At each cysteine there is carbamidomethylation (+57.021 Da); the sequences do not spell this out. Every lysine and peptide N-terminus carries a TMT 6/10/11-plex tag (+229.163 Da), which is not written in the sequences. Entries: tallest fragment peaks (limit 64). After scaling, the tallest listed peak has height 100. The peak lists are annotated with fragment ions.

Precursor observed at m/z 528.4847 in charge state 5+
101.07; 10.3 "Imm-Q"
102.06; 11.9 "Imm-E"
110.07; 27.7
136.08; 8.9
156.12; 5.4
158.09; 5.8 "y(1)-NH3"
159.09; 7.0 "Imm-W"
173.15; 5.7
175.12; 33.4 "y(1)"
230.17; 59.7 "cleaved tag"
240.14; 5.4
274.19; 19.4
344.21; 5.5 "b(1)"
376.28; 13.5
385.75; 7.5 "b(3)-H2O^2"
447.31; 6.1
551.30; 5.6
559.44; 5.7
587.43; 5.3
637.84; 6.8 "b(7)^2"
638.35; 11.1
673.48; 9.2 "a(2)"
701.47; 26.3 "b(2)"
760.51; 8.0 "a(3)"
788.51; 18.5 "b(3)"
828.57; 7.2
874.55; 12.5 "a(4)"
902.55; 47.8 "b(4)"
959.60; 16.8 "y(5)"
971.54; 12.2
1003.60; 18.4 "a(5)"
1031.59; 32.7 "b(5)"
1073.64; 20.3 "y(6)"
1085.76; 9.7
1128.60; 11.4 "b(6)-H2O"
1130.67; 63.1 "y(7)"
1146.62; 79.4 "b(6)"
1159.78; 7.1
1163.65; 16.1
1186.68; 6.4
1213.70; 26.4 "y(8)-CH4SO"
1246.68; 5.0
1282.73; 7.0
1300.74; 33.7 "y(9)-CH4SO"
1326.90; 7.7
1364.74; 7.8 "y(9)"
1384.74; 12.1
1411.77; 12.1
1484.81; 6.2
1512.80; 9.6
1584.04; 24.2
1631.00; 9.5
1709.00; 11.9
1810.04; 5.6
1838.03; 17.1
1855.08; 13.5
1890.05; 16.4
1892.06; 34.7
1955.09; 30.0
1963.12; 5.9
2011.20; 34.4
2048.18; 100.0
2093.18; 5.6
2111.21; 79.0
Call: NKSNEDQSM[Oxidation]GNWQIKR, probability 99%
Chemical formula: C103[13C]12H187N30[15N]3O35S | Intensity explained: 48% | Cleavages seen: 11 of 15 | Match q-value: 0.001 | Taxon: Homo sapiens

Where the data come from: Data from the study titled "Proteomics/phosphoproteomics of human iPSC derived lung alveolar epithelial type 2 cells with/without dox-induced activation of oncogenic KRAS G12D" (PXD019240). Biological source: Homo sapiens. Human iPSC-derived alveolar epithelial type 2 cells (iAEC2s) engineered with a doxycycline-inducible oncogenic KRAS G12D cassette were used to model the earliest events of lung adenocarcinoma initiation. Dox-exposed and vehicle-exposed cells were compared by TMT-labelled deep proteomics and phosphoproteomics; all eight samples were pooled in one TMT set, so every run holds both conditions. Experimental condition: strain: iPSC line with NKX2-1 GFP and SFTPC tdTomato reporters; material: iPSC-derived alveolar epithelial type 2 cells; genotype: doxycycline-inducible KRAS G12D in AAVS1; extract: whole proteome; tmt mix: doxycycline vs vehicle. The proteins were cleaved with trypsin. Data were collected on Q Exactive HF-X. These are deconvoluted peaks, so an ion of higher charge, the precursor included, can appear at its 1+ m/z.